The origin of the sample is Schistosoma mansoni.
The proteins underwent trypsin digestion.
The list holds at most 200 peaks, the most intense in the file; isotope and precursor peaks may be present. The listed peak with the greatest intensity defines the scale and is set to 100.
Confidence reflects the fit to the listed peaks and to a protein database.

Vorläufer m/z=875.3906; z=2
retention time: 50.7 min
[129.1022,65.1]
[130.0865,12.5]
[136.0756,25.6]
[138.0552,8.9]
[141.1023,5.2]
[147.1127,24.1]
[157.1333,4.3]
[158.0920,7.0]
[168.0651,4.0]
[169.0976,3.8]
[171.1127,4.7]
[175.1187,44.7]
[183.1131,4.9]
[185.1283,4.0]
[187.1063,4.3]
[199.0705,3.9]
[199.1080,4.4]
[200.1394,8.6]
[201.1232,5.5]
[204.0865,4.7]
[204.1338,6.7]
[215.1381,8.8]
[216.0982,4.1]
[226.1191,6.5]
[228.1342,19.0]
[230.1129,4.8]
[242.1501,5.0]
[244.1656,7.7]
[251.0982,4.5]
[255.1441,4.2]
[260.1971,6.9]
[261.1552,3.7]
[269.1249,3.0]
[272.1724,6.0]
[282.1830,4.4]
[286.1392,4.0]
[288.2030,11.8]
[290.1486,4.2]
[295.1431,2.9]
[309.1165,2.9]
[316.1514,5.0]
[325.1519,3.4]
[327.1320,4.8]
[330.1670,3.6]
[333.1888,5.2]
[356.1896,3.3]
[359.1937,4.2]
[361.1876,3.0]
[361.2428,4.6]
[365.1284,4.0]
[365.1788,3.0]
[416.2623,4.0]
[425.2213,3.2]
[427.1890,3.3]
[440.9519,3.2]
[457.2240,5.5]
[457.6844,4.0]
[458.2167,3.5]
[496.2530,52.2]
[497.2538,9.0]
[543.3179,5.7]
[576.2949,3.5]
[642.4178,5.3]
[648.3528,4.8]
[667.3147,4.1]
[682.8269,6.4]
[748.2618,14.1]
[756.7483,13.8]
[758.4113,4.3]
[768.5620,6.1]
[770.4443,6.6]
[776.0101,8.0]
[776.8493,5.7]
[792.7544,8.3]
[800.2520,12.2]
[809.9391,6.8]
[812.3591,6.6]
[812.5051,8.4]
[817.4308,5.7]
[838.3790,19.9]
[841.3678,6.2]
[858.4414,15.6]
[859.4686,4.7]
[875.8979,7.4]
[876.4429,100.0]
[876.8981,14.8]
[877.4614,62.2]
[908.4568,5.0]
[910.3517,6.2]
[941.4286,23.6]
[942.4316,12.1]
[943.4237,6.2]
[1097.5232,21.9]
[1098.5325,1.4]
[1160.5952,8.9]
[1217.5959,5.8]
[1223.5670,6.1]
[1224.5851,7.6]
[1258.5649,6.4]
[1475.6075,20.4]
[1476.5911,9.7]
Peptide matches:
1. KFGC(cam)C(cam)GVTSAADYGTR (90%)
Chemical formula: C72H112N22O25S2 | Monoisotopic mass: 1748.7610 Da | Mass error: +3.2 ppm | Explained intensity: 21% | Bond coverage: 5 of 15 | Protein: Tetraspanin (A0A3Q0KDF8) | Organism: Schistosoma mansoni
Annotated peaks: {"496.2530": "y4", "175.1187": "y1", "136.0756": "Imm-Y", "941.4286": "y9", "1097.5232": "y11", "942.4316": "y9 M+1", "497.2538": "y4 M+1", "158.0920": "y1-NH3", "333.1888": "b3", "230.1129": "internal SAA", "359.1937": "internal VTSA", "365.1284": "internal FGC(cam)", "1098.5325": "y11 M+1"}